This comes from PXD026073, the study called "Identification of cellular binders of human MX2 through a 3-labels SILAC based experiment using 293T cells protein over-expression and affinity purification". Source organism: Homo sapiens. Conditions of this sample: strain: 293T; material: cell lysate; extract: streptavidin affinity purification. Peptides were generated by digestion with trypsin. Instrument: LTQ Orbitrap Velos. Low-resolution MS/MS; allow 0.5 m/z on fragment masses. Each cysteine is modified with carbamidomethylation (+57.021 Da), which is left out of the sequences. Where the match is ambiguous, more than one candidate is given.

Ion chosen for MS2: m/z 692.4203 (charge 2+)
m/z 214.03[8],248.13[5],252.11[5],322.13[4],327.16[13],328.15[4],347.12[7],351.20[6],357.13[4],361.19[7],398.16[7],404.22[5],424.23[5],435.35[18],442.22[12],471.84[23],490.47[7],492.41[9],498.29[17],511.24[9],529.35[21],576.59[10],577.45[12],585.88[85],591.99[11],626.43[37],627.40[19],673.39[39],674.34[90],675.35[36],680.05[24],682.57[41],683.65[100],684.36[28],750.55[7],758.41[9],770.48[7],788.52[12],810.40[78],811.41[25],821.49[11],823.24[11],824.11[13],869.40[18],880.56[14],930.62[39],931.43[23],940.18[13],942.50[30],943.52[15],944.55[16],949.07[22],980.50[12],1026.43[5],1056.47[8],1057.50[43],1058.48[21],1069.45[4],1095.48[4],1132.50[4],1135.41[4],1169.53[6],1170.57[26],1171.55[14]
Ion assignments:
ion	m/z
y2+ +AR[Label:13C(6)]	252.11
y3+ +V	351.20
y4+ +F	498.29
y5+ +Q	626.43
y7+ +LA	810.40
y8+ +K[Label:2H(4)]	942.50
y8++	471.84
y9+ +D	1057.50
y9++	529.35
y10+ +I	1170.57
y10++	585.88
b2+ +NV	214.03
b3+ +I	327.16
b4+ +D	442.22
b7+ +K[Label:2H(4)]LA	758.41
b10+ +QFV	1132.50
b4-H2O+	424.23
b8-NH3+	869.40
precursor-H2O++	683.65
y5+ isotope	627.40
y7+ isotope	811.41
y8+ isotope	943.52
y9+ isotope	1058.48
y10+ isotope	1171.55
Possible sequences:
#1 NVIDK[Label:2H(4)]LAQFVAR[Label:13C(6)] (prob. 99%)
Modified residues: a SILAC label on K5 and a heavy SILAC label on R12
Calculated monoisotopic mass: 1382.8279 Da
Error: -1.4 ppm
Bonds covered: 8 of 11
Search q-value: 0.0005
From protein: Calcium homeostasis endoplasmic reticulum protein (CHERP, Q8IWX8)
Precursor neutral mass: 1382.826 Da
Order not fixed by the main ion series: N1-V2, L6-A7, A11-R12